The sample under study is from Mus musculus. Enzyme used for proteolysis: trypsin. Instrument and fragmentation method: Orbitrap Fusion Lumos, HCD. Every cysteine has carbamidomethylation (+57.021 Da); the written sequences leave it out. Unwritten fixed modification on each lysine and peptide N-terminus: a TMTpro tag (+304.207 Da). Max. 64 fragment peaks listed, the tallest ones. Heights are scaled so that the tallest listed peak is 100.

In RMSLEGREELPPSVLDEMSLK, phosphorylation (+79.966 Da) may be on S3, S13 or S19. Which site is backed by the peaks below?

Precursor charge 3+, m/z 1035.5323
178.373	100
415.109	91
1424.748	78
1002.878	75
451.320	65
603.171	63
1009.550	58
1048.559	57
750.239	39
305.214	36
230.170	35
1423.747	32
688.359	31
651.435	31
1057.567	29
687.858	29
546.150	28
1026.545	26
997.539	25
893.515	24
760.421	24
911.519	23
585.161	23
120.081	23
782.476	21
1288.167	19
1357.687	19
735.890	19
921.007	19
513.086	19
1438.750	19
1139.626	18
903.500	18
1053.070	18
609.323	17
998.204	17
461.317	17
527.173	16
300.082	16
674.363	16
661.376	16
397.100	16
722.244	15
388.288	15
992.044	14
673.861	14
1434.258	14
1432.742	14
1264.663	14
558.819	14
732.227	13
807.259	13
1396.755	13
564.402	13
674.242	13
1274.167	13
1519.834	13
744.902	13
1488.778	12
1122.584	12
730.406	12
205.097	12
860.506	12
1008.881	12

The peptide is RMS[Phospho]LEGREELPPSVLDEMSLK; the site is S3. The signal assigned to y11 2+ at 760.421 and y11 at 1519.834 is compatible with S3 and not with S13. Agreement with y3 at 651.435, y11 2+ at 760.421 and y6 at 1026.545 is found for S3 but not for S19.

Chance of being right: 0.90
Marked peaks: precursor-H3PO4 3+ at 1002.878, y1 at 451.320, b16-H3PO4 2+ at 1048.559, whole tag at 305.214, b9-H3PO4 2+ iso1 at 688.359, y3 at 651.435, b9-H3PO4 2+ at 687.858, y6 at 1026.545, y5-H2O at 893.515, y11 2+ at 760.421, y5 at 911.519, y4 at 782.476, y7 at 1139.626, b5-H3PO4 at 903.500, internal-PPSVLD at 609.323, b1 at 461.317, b3-H3PO4 at 661.376, b7-H3PO4 2+ at 558.819, y2 at 564.402, y11 at 1519.834